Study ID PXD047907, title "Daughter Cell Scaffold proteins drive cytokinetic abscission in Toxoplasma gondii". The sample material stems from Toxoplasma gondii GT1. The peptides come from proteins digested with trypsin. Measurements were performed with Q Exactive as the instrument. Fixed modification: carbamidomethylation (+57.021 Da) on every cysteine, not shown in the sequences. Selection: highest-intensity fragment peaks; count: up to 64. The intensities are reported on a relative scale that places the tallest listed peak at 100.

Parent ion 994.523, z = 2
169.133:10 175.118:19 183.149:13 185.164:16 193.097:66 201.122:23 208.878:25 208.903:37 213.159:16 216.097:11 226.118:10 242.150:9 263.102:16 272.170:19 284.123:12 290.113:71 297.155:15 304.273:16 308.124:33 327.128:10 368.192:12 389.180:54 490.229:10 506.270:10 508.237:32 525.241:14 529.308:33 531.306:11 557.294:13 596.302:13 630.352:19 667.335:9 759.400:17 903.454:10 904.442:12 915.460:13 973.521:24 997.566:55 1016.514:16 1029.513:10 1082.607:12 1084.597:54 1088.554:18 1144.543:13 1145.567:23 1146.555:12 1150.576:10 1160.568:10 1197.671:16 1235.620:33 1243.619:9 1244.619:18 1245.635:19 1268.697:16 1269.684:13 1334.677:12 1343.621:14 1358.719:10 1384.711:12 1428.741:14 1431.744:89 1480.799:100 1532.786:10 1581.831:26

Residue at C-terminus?
It is arginine (R).

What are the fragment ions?
175.118 y1+ +R, 529.308 y5+, 630.352 y6+ +T, 759.400 y7+ +E, 973.521 y9+ +TL, 1088.554 y10+ +D, 1235.620 y11+ +F, 1334.677 y12+ +V, 1431.744 y13+ +P, 1532.786 y14+ +T, 213.159 b2+ +VL, 557.294 b5+ +ENT, 185.164 a2+

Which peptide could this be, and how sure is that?
  VLENTPVFDTLETPGLSR [99%]